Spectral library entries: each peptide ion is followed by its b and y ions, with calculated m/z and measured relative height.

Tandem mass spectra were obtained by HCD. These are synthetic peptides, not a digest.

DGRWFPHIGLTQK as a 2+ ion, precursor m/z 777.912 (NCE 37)
mz: 147.113, int: 21 = y1
mz: 275.171, int: 18 = y2
mz: 329.157, int: 25 = b3
mz: 376.219, int: 26 = y3
mz: 380.182, int: 20 = b6^2
mz: 448.712, int: 100 = b7^2
mz: 505.254, int: 16 = b8^2
mz: 515.236, int: 14 = b4
mz: 533.765, int: 56 = b9^2
mz: 546.325, int: 29 = y5
mz: 590.307, int: 10 = b10^2
mz: 659.409, int: 14 = y6
mz: 662.305, int: 65 = b5
mz: 704.860, int: 5 = b12^2
mz: 720.399, int: 11 = y12^2
mz: 759.357, int: 14 = b6
mz: 796.468, int: 10 = y7
mz: 893.520, int: 18 = y8
mz: 896.416, int: 63 = b7
mz: 1009.500, int: 12 = b8
mz: 1066.522, int: 12 = b9

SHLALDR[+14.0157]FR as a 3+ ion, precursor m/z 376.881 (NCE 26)
mz: 175.119, int: 3 = y1
mz: 225.098, int: 27 = b2
mz: 246.656, int: 11 = y3^2
mz: 322.187, int: 2 = y2
mz: 338.182, int: 3 = b3
mz: 360.711, int: 3 = y5^2
mz: 396.230, int: 29 = y6^2
mz: 452.772, int: 100 = y7^2
mz: 521.301, int: 4 = y8^2

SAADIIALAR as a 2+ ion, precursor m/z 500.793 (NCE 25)
mz: 159.076, int: 55 = b2
mz: 175.119, int: 3 = y1
mz: 230.114, int: 19 = b3
mz: 246.156, int: 10 = y2
mz: 328.726, int: 4 = y6^2
mz: 345.140, int: 38 = b4
mz: 359.240, int: 14 = y3
mz: 421.758, int: 3 = y8^2
mz: 430.277, int: 53 = y4
mz: 458.225, int: 25 = b5
mz: 543.361, int: 100 = y5
mz: 571.309, int: 5 = b6
mz: 642.346, int: 3 = b7
mz: 656.445, int: 32 = y6
mz: 771.472, int: 48 = y7
mz: 842.509, int: 64 = y8

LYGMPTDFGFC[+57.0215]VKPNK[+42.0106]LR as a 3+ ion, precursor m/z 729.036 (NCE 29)
mz: 175.119, int: 5 = y1
mz: 277.155, int: 12 = b2
mz: 334.176, int: 49 = b3
mz: 630.848, int: 3 = y10^2
mz: 669.404, int: 20 = y5
mz: 704.382, int: 14 = y11^2
mz: 761.895, int: 7 = y12^2
mz: 797.499, int: 10 = y6
mz: 812.419, int: 9 = y13^2
mz: 860.946, int: 100 = y14^2
mz: 896.568, int: 4 = y7
mz: 926.466, int: 4 = y15^2
mz: 954.977, int: 26 = y16^2
mz: 1036.508, int: 4 = y17^2
mz: 1056.598, int: 7 = y8
mz: 1203.667, int: 2 = y9
mz: 1260.688, int: 7 = y10
mz: 1407.757, int: 1 = y11

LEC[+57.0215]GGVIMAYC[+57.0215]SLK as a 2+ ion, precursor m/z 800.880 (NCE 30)
mz: 147.113, int: 13 = y1
mz: 243.134, int: 30 = b2
mz: 260.197, int: 2 = y2
mz: 347.229, int: 8 = y3
mz: 403.165, int: 16 = b3
mz: 507.260, int: 18 = y4
mz: 517.208, int: 5 = b5
mz: 616.276, int: 14 = b6
mz: 670.323, int: 25 = y5
mz: 679.817, int: 3 = y12^2
mz: 741.360, int: 44 = y6
mz: 872.400, int: 70 = y7
mz: 985.485, int: 100 = y8
mz: 1084.553, int: 13 = y9
mz: 1141.574, int: 20 = y10
mz: 1198.596, int: 37 = y11
mz: 1358.627, int: 33 = y12

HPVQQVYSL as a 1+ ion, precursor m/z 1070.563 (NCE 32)
mz: 235.119, int: 100 = b2
mz: 334.187, int: 22 = b3
mz: 382.197, int: 9 = y3
mz: 462.246, int: 36 = b4
mz: 590.305, int: 36 = b5
mz: 689.373, int: 49 = b6
mz: 737.383, int: 17 = y6
mz: 852.436, int: 28 = b7
mz: 933.504, int: 23 = y8
mz: 939.468, int: 29 = b8

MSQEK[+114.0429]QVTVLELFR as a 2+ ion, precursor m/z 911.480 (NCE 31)
mz: 175.119, int: 15 = y1
mz: 219.080, int: 3 = b2
mz: 322.187, int: 13 = y2
mz: 347.138, int: 8 = b3
mz: 435.271, int: 24 = y3
mz: 476.181, int: 13 = b4
mz: 564.314, int: 23 = y4
mz: 673.893, int: 11 = y10^2
mz: 677.398, int: 48 = y5
mz: 718.319, int: 15 = b5
mz: 738.414, int: 2 = y11^2
mz: 776.466, int: 30 = y6
mz: 802.444, int: 5 = y12^2
mz: 845.960, int: 15 = y13^2
mz: 877.514, int: 100 = y7
mz: 945.446, int: 11 = b7
mz: 976.583, int: 62 = y8
mz: 1046.494, int: 3 = b8
mz: 1104.641, int: 87 = y9
mz: 1145.562, int: 4 = b9
mz: 1346.779, int: 24 = y10
mz: 1387.689, int: 2 = b11
mz: 1475.822, int: 16 = y11